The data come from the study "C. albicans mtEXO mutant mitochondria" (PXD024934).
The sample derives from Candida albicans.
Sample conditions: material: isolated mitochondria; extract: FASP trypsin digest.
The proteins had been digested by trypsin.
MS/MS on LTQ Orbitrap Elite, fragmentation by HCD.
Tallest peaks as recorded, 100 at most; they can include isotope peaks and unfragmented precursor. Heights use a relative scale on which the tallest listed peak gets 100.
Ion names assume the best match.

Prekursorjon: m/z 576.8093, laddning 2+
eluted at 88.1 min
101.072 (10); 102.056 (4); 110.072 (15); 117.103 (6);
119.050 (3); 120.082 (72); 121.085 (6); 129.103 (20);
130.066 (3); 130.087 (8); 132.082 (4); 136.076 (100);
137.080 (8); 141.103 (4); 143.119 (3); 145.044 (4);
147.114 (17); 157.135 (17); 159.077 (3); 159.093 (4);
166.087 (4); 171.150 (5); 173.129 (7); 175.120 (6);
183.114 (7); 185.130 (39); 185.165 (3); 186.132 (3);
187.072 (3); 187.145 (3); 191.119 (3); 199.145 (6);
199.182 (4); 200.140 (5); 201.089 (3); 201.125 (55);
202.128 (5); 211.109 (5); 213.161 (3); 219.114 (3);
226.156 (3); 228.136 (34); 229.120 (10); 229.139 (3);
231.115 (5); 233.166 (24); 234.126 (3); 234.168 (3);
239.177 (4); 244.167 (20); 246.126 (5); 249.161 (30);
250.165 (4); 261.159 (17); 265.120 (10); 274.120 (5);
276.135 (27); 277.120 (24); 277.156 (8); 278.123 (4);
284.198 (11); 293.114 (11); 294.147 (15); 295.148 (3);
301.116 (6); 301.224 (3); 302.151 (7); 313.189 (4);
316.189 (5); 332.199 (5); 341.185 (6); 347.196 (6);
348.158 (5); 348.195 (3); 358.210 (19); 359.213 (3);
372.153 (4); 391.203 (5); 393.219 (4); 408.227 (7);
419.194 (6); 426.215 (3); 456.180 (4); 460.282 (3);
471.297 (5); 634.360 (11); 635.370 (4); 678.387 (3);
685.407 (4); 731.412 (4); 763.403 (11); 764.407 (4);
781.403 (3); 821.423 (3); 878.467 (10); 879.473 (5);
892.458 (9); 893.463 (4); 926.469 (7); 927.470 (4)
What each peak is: 120.082 is immonium F, 121.085 is immonium F iso1, 129.103 is y1-H2O, 130.087 is y1-NH3, 147.114 is y1, 233.166 is a2, 234.168 is a2 iso1, 261.159 is b2, 332.199 is b3, 391.203 is y3-NH3, 408.227 is y3, 821.423 is y7, 892.458 is b8, 893.463 is b8 iso1
Top hit: LFANDALFNK
Confidence: confident, 99%
Mods: none | Molecular formula: C54H81N13O15 | Precursor mass error: +5.7 ppm | Backbone bonds with an ion: 5 of 9 | Organism: Candida albicans
Likely co-fragmented peptide: DLYEYINPK [z=2] - 229.120 is b2, 244.167 is y2, 358.210 is y3, 471.297 is y4, 634.360 is y5, 763.403 is y6, 926.469 is y7